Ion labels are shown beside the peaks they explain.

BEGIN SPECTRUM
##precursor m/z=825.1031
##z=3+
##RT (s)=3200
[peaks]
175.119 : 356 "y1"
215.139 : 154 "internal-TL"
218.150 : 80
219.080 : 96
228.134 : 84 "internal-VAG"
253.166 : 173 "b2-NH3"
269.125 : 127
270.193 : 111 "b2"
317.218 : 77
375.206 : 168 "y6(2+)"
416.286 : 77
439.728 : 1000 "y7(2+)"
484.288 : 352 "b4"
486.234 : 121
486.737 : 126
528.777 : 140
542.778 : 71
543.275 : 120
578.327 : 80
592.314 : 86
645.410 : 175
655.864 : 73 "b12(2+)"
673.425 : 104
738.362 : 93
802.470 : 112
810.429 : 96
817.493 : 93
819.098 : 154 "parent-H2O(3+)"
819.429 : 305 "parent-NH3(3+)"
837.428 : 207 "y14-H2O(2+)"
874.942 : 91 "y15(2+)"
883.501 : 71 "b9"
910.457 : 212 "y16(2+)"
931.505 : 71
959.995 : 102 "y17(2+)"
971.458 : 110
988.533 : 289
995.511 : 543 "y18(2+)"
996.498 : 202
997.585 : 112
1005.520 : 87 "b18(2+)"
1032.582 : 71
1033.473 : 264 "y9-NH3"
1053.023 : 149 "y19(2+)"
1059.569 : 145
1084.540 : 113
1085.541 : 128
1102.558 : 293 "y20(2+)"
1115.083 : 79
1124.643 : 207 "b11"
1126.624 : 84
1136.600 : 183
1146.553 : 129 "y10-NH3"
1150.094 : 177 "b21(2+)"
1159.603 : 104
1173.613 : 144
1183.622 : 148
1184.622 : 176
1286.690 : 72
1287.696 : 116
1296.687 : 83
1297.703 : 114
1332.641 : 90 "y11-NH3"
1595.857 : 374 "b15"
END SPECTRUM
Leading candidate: IRVDAVAGTLQWLGDEREFAAR
P(correct): 99%
Monoisotopic mass: 2472.2874 Da | Mass error: +0.0 ppm | Explained intensity: 57% | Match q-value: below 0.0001 | Source protein: Phosphogluconate dehydratase (edd1, Q0KCF2) | Residues: 548-569 | Protein's organism: Cupriavidus necator | Measured neutral mass: 2472.287 Da | Residues the ladder does not order: I1-R2, G8-T9, L10-Q11, L13-D15, R17-E18, F19-A21
Probable second peptide in the scan: AM[+15.9949]EEPLRQIVLNAGEEASVVVAK (3+), giving y2 218.150, b2 219.080, y3 317.218, y4 416.286, y7 673.425, y8 802.470, y9 931.505, b8 971.458, y10 988.533, y11 1059.569, b9 1084.540, y12 1173.613, b10 1183.622, y13 1286.690

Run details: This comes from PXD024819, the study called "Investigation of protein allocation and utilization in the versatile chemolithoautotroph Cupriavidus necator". Sample origin: Cupriavidus necator H16. Sample details: strain: H16 (DSM 428); genome: GCA_000009285.2; material: whole cells; setting: chemostat steady state; medium: minimal medium, ammonium limitation (fructose carbon source); dilution rate: 0.25 per hour. Proteins were subjected to digestion with trypsin. The fragmentation method was HCD, and the measurements were made on Q Exactive HF.